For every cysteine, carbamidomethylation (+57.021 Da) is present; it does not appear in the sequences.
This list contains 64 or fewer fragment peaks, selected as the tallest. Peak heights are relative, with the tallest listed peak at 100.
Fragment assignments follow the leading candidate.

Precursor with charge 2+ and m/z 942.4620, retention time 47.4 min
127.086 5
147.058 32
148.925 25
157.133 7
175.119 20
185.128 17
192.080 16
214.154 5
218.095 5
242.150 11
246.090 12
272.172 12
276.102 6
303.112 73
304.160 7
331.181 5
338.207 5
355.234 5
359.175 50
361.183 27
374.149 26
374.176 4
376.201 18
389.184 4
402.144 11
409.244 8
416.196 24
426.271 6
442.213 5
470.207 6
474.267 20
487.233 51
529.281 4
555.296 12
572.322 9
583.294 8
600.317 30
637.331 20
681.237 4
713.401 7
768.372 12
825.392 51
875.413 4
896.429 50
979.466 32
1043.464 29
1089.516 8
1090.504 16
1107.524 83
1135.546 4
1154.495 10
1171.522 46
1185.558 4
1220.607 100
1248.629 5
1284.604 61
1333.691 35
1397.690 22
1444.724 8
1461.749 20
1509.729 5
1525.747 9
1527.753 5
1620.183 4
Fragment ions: 175.119 -> y1+ +R, 304.160 -> y2+ +E, 361.183 -> y3+ +G, 474.267 -> y4+ +L, 637.331 -> y5+ +Y, 768.372 -> y6+ +M, 825.392 -> y7+ +G, 896.429 -> y8+ +A, 1043.464 -> y9+ +M[Oxidation], 1171.522 -> y10+ +Q, 1284.604 -> y11+ +I, 1397.690 -> y12+ +I, 1525.747 -> y13+ +Q, 359.175 -> b3+ +[Carbamyl]-LAM, 487.233 -> b4+ +Q, 600.317 -> b5+ +I, 713.401 -> b6+ +I, 979.466 -> y9-CH4SO+, 1107.524 -> y10-CH4SO+, 1154.495 -> y10-NH3+, 1220.607 -> y11-CH4SO+, 1333.691 -> y12-CH4SO+, 1461.749 -> y13-CH4SO+, 470.207 -> b4-NH3+, 583.294 -> b5-NH3+, 331.181 -> a3+, 572.322 -> a5+, 214.154 -> int. QI-CO, 242.150 -> int. QI, 276.102 -> int. QM[Oxidation], 355.234 -> int. QII, 389.184 -> int. IQM[Oxidation]
Top candidate: [Carbamyl]-LAMQIIQM[Oxidation]AGMYLGER
Match probability: 0.25

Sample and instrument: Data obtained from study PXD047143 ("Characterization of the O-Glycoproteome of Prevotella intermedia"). Sample source (organism): Prevotella intermedia ATCC 25611 = DSM 20706. The sample: strain: ATCC 25611. For digestion, trypsin was used. Run on Orbitrap Fusion Lumos.